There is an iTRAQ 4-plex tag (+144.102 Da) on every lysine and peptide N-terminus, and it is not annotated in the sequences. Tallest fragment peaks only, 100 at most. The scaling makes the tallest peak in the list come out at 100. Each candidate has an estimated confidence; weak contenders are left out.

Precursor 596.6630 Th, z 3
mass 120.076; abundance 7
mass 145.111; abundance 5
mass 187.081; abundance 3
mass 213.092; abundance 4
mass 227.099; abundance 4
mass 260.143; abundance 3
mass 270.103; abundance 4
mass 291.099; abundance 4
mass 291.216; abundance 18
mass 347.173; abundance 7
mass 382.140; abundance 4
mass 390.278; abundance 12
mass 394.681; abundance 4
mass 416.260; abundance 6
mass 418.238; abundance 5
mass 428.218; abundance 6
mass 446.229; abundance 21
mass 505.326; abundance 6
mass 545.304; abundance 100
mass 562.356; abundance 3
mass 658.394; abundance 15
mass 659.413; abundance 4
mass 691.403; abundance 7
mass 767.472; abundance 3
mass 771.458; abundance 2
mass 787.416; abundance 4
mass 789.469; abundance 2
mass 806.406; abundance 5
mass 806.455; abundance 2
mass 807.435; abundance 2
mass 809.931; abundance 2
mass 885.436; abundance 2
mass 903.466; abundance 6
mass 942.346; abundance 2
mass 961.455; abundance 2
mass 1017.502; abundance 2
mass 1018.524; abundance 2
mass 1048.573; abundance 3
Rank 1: DSVVILGGPDWDVK
Match probability: 99%
Lower-ranked matches: none close
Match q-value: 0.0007
Protein: peroxidase (COLO4_11186, A0A1R3K5K2)
Residues: 86-99
Order not shown by the fragments: none
Fragment matches:
y1 +K	291.216
y2 +V	390.278
y3 +D	505.326
y4 +W	691.403
y5 +D	806.406
y6 +P	903.466
y8 +GG	1017.502
b1 +D	260.143
b2 +S	347.173
b3 +V	446.229
b4 +V	545.304
b5 +I	658.394
b6 +L	771.458
y6-H2O	885.436
b3-H2O	428.218
a3	418.238
intact tag	145.111

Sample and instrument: The origin of the sample is Corchorus olitorius. ECM proteins extracted with CaCl2 buffer from seedlings, acetone washed, trypsin digested, iTRAQ 4-plex labelled, pooled, SCX fractionated into 8 fractions, nanoLC-MS/MS on TripleTOF 6600 in IDA mode. Recorded for this sample: run type: fraction series; material: seedling extracellular matrix; extract: CaCl2-extracted cell wall proteins; itraq mix: uninfected control (114), Macrophomina phaseolina infected 24 h (115), 48 h (116), 96 h (117); fraction: SCX fraction 7. Enzyme: trypsin. Spectra were acquired on TripleTOF 6600.